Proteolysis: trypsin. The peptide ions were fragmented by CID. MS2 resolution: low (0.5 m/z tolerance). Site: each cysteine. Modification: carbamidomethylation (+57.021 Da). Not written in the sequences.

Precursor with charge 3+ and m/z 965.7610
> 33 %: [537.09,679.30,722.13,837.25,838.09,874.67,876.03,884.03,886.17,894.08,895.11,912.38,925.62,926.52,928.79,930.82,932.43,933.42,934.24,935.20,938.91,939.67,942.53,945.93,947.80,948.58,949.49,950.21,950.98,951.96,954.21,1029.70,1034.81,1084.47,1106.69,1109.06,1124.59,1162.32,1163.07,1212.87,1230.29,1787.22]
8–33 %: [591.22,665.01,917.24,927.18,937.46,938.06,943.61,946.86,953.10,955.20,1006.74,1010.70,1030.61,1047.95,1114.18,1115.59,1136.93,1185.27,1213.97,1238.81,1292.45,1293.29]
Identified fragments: 537.09: y5 | 665.01: y6 +Q | 722.13: y7 +G | 837.25: y8 +D | 950.21: y9 +L | 1292.45: y13 | 927.18: y18(2+) | 1034.81: y20(2+) +SE | 1114.18: b11 | 894.08: b17(2+) | 938.06: b18(2+) +S | 1029.70: b20(2+) +AL | 1115.59: b22(2+) +DG | 1230.29: b24(2+) +QT | 1185.27: y23-18(2+) | 591.22: b6-18 | 838.09: y8 iso1 | 1293.29: y13 iso1
Putative peptide: GFGFVTM[Oxidation]ASEAEMNDAISALDGQTM[Oxidation]GGR (moderate) / GFGFVTMASEAEM[Oxidation]NDAISALDGQTM[Oxidation]GGR (very low)